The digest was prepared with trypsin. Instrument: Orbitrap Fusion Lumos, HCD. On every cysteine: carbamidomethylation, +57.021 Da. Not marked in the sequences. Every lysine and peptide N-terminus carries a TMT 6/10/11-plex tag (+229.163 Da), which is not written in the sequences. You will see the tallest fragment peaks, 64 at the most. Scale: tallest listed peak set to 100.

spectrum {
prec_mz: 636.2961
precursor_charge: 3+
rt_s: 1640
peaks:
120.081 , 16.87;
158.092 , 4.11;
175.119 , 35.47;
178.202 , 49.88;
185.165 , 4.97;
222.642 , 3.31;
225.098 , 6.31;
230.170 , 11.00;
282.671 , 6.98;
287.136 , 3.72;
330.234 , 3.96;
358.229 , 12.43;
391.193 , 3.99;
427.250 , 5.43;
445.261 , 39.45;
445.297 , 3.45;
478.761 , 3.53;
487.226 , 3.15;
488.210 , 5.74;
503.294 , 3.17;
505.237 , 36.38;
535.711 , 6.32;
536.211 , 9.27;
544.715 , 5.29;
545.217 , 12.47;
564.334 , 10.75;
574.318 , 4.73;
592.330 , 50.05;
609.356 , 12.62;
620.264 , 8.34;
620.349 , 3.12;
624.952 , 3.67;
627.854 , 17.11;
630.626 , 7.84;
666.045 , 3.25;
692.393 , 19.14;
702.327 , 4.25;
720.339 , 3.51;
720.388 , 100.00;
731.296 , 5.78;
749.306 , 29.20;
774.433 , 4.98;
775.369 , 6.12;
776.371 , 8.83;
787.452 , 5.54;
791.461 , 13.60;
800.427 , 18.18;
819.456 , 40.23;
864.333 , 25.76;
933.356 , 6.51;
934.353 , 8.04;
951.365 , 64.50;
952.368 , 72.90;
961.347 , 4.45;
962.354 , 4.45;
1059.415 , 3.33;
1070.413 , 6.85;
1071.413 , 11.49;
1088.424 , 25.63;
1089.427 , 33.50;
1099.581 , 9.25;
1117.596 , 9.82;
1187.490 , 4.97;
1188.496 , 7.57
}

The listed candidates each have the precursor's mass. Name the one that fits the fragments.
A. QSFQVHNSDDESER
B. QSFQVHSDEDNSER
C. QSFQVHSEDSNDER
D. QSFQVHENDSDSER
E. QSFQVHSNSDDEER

B fits best. Matched fragment ions of the b and y series: 12 for A, 16 for B, 13 for C, 12 for D and 12 for E.

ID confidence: 99%
Assigned peaks: 120.081 -> immonium F; 158.092 -> y1-17; 175.119 -> y1; 225.098 -> internal-HS; 230.170 -> intact tag; 287.136 -> y2-17; 330.234 -> a1; 358.229 -> b1; 391.193 -> y3; 427.250 -> b2-18; 445.261 -> b2; 478.761 -> b6^2; 487.226 -> y4-18; 488.210 -> y4-17; 505.237 -> y4; 535.711 -> y9-18^2; 544.715 -> y9^2; 564.334 -> a3; 574.318 -> b3-18; 592.330 -> b3; 620.264 -> y5; 630.626 -> prec-17^3; 692.393 -> a4; 720.388 -> b4; 731.296 -> y6-18; 749.306 -> y6; 791.461 -> a5; 819.456 -> b5; 864.333 -> y7; 933.356 -> y8-18; 951.365 -> y8; 952.368 -> y8+i; 1070.413 -> y9-18; 1088.424 -> y9; 1089.427 -> y9+i; 1187.490 -> y10